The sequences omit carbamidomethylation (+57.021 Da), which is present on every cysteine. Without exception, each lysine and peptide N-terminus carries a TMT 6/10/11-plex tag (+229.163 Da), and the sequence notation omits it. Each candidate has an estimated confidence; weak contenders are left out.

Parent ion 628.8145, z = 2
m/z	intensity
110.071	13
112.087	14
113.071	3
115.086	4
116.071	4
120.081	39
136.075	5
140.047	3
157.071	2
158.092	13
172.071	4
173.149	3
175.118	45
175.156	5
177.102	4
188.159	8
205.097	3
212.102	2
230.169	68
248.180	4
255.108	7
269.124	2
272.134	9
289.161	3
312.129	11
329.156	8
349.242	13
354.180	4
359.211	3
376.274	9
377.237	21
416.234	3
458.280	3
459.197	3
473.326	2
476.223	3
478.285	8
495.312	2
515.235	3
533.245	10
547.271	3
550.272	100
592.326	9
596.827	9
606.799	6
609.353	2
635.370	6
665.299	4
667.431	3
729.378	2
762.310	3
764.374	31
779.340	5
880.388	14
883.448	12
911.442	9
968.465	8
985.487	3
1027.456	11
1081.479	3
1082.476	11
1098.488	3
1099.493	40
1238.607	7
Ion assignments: 175.118 y(1) | 289.161 y(2) | 550.272 y(5) | 665.299 y(6) | 779.340 y(7) | 880.388 y(8) | 377.237 b(1) | 478.285 b(2) | 592.326 b(3) | 764.374 b(5) | 911.442 b(6) | 968.465 b(7) | 158.092 y(1)-NH3 | 272.134 y(2)-NH3 | 329.156 y(3)-NH3 | 476.223 y(4)-NH3 | 533.245 y(5)-NH3 | 762.310 y(7)-NH3 | 349.242 a(1) | 883.448 a(6) | 172.071 internal GN | 177.102 internal GF-CO | 205.097 internal GF | 112.087 immonium R-NH3 | 120.081 immonium F | 230.169 whole tag
ID: FTNDGFGNR 0.99
Molecular formula: C52[13C]4H82N15[15N]O17
Monoisotopic mass: 1255.6148 Da
Mass error: -0.3 ppm
Intensity explained: 67%
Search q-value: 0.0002
Protein's organism: Nematostella vectensis
Residues the ladder does not order: none

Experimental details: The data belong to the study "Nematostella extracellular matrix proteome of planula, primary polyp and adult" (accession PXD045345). The sample originates from Nematostella vectensis. The sample: material: decellularized mesoglea (extracellular matrix). For digestion, trypsin was used. Mass spectrometer: Q Exactive.